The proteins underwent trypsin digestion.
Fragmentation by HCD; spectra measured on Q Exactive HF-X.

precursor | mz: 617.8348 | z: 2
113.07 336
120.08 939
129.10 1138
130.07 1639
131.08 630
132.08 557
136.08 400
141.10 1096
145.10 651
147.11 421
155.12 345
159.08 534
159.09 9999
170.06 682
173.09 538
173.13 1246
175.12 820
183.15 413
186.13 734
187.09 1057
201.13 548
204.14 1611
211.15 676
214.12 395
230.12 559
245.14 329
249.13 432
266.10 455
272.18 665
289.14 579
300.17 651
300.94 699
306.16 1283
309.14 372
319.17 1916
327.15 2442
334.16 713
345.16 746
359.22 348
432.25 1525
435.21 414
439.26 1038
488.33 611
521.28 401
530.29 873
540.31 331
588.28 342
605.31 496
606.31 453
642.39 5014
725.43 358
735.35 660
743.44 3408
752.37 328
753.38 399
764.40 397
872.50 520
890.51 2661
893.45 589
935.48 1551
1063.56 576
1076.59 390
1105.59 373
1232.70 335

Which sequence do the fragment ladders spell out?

Precursor m/z = 617.8348, charge = 2+, neutral mass = 1233.655 Da.

y-ion ladder, read starting at the C-terminus, from H2O plus a proton (19.018):
y1 147.11: +128.09 = K
y2 204.14: +57.03 = G
y3 319.17: +115.03 = a gap consistent with D
y4 432.25: +113.08 = L/I
y6 642.39: +210.14 = possibly L/I + P (order not shown)
y7 743.44: +101.05 = T
y8 890.51: +147.07 = F
y9 1076.59: +186.08 = W
The last y ion falls 158.07 short of MH+, which corresponds to possibly A + S, or G + T (order not shown)

The b ladder begins at 1.007 (a proton) and is read from the N-terminus:
b2 159.08: +158.07 = possibly A + S, or G + T (order not shown)
b3 345.16: +186.08 = W

The steps fix [gap 158.07]WFT[gap 210.14]L[gap 115.03]GK, where a mass stands for residues that they leave open. L is written for L/I.

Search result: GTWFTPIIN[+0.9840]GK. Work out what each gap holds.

GT weighs 158.069, for the gap of 158.07.
PI weighs 210.137, for the gap of 210.14.
N[+0.9840] weighs 115.027, for the gap of 115.03.
The whole peptide comes to 1233.639 Da, against 1233.655 measured.

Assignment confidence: 0.99
What each peak is:
- 147.11: y1
- 204.14: y2
- 319.17: y3
- 432.25: y4
- 642.39: y6
- 743.44: y7
- 890.51: y8
- 1076.59: y9
- 159.08: b2
- 345.16: b3
- 129.10: y1-H2O
- 186.13: y2-H2O
- 725.43: y7-H2O
- 872.50: y8-H2O
- 530.29: y9-NH3^2+
- 327.15: b3-H2O
- 131.08: a2
- 183.15: PI-CO internal
- 211.15: PI internal
- 249.13: FT internal
- 306.16: WF-CO internal
- 334.16: WF internal
- 435.21: TWF internal
- 439.26: PIIN[+0.9840] internal
- 120.08: imm(F)
- 159.09: imm(W)